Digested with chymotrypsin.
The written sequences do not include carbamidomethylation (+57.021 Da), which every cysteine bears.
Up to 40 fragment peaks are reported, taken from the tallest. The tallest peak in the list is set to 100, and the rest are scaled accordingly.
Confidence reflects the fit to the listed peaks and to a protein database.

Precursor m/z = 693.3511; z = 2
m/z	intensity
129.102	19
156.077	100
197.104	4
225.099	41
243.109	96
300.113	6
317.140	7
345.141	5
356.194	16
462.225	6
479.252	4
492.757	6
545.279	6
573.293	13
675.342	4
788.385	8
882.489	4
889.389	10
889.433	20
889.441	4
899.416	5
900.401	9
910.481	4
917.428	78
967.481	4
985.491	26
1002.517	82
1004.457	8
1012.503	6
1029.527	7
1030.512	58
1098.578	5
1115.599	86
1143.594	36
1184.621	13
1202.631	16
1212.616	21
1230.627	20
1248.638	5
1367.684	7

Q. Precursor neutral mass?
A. Mass (neutral) 1384.688 Da, computed as (m/z − 1.00728) × 2.

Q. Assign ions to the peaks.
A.
* 156.077 = y1
* 243.109 = y2
* 356.194 = y3
* 317.140 = b2
* 573.293 = b5
* 788.385 = b7
* 917.428 = b8
* 1030.512 = b9
* 1143.594 = b10
* 1230.627 = b11
* 225.099 = y2-H2O
* 300.113 = b2-NH3
* 899.416 = b8-H2O
* 900.401 = b8-NH3
* 1012.503 = b9-H2O
* 1212.616 = b11-H2O
* 889.433 = a8
* 1002.517 = a9
* 1115.599 = a10
* 1202.631 = a11
* 345.141 = int TNE

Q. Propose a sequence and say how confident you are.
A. CRGAKTNEIISH
Reliability: almost certain, 99%

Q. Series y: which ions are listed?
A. y1, y2 and y3.

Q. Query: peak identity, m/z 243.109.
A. Peak m/z 243.109 -> y2: the last 2 residues (SH), charge 1+.